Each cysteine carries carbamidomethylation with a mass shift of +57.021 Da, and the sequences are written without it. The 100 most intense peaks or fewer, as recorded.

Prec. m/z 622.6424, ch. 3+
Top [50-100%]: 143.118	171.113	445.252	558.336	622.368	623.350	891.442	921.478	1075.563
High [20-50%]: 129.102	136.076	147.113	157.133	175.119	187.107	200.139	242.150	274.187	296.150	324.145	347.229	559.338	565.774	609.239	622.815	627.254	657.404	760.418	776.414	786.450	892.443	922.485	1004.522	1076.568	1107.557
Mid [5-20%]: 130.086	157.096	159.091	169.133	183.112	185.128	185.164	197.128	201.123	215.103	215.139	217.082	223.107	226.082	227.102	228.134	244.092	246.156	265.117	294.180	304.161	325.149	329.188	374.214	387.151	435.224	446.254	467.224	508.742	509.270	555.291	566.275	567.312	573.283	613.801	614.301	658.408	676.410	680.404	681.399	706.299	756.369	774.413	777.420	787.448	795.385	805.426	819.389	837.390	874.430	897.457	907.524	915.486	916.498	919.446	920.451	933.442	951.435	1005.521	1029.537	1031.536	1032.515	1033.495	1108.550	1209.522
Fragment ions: 175.12 y1 +R, 246.16 y2 +A, 374.21 y3 +Q, 445.25 y4 +A, 558.34 y5 +I, 657.40 y6 +V, 786.45 y7 +E, 915.49 y8 +E, 1029.54 y9 +N, 217.08 b2 +ES, 467.22 b4 +LH, 627.25 b5 +C, 837.39 b7 +PL, 951.44 b8 +N, 1209.52 b10 +EE, 609.24 b5-H2O, 706.30 b6-H2O, 819.39 b7-H2O, 446.25 y4 13C, 559.34 y5 13C, 658.41 y6 13C, 787.45 y7 13C, 916.50 y8 13C
Sequences that fit:
1) ESLHCPLNEEVIAQAR, 99%
Monoisotopic mass: 1864.9101 Da
Precursor error: -2.6 ppm
Bond coverage: 12 of 15
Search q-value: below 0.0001
Protein: E3 ubiquitin-protein ligase UBR1 (Ubr1, O70481)
Residues: 176-191
Protein's organism: Mus musculus
Residues the ladder does not order: E1-S2, L3-H4, P6-L7

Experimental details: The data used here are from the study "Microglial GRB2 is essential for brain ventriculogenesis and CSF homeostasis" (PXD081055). Source species: Mus musculus. Conditions of this sample: material: whole brain; genotype: wild type (Grb2 fl/fl control). The digest was prepared with trypsin. The peptide ions were fragmented by HCD; the mass spectrometer was Q Exactive Plus.